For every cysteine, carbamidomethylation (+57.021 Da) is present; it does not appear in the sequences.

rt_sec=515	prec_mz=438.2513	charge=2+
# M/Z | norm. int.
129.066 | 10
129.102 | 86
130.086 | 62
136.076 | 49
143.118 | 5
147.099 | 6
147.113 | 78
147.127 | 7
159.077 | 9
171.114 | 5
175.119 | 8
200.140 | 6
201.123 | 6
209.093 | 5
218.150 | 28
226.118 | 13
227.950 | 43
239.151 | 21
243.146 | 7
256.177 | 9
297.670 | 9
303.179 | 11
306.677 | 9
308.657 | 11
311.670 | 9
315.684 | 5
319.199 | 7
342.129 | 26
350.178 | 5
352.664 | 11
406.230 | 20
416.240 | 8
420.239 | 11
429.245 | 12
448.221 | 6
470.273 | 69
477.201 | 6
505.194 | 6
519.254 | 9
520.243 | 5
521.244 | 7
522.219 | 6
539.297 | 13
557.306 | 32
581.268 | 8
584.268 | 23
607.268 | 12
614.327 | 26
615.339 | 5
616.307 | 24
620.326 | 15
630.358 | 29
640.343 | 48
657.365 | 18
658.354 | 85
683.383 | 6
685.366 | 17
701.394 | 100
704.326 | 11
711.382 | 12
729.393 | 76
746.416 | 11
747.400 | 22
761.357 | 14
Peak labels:
- 147.113: y(1) +K
- 218.150: y(2) +A
- 319.199: y(3) +T
- 406.230: y(4) +S
- 620.326: y(6) +VD
- 256.177: b(2) +VR
- 470.273: b(4) +VD
- 557.306: b(5) +S
- 658.354: b(6) +T
- 729.393: b(7) +A
- 129.102: y(1)-H2O
- 130.086: y(1)-NH3
- 200.140: y(2)-H2O
- 201.123: y(2)-NH3
- 239.151: b(2)-NH3
- 539.297: b(5)-H2O
- 640.343: b(6)-H2O
- 711.382: b(7)-H2O
- 630.358: a(6)
- 701.394: a(7)
- 429.245: prec-H2O++
ID: VRVDSTAK
Reliability: near certain
Other contenders: none in contention
Modifications: none
Calculated monoisotopic mass: 874.4872 Da
Precursor error: +0.9 ppm
Neutral mass: 874.488 Da

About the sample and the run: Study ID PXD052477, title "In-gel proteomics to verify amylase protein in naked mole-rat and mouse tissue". The study covers Mus musculus and Heterocephalus glaber. Recorded for this sample: extract: in-gel tryptic digest. Digestion was done with trypsin. Acquired on Orbitrap Exploris 480 with HCD.